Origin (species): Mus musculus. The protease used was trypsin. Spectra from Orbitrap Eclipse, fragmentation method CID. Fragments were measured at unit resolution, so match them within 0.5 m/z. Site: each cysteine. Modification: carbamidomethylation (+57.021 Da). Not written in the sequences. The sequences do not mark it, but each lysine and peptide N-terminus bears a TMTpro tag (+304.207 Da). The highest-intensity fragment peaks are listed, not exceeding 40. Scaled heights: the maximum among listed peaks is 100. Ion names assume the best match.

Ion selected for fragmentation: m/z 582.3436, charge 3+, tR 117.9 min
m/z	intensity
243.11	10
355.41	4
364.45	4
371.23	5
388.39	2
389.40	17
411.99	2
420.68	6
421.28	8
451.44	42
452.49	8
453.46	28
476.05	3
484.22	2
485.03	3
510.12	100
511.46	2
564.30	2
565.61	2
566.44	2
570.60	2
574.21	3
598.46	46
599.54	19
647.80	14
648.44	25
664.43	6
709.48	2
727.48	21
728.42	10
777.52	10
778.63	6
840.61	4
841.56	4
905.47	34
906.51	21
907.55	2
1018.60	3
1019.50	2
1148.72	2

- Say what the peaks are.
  [(364.45, "y3²⁺"), (389.40, "b4²⁺"), (411.99, "y4-H2O²⁺"), (420.68, "y4²⁺"), (451.44, "y1"), (452.49, "y1 13C"), (453.46, "b5²⁺"), (485.03, "y5²⁺"), (510.12, "b6²⁺"), (598.46, "y2"), (599.54, "y2 13C"), (647.80, "b8²⁺"), (709.48, "y3-H2O"), (727.48, "y3"), (728.42, "y3 13C"), (777.52, "b4"), (778.63, "b4 13C"), (840.61, "y4"), (905.47, "b5"), (906.51, "b5 13C"), (1018.60, "b6"), (1019.50, "b6 13C")]

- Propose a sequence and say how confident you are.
  IDMLQIEFK
Conf.: 0.99

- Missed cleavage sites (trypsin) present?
  Missed cleavages: none.

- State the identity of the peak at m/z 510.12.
  m/z 510.12 is labelled b6²⁺, which refers to the first 6 residues (IDMLQI), charge 2+.

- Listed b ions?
  b4, b5, b6 and b8.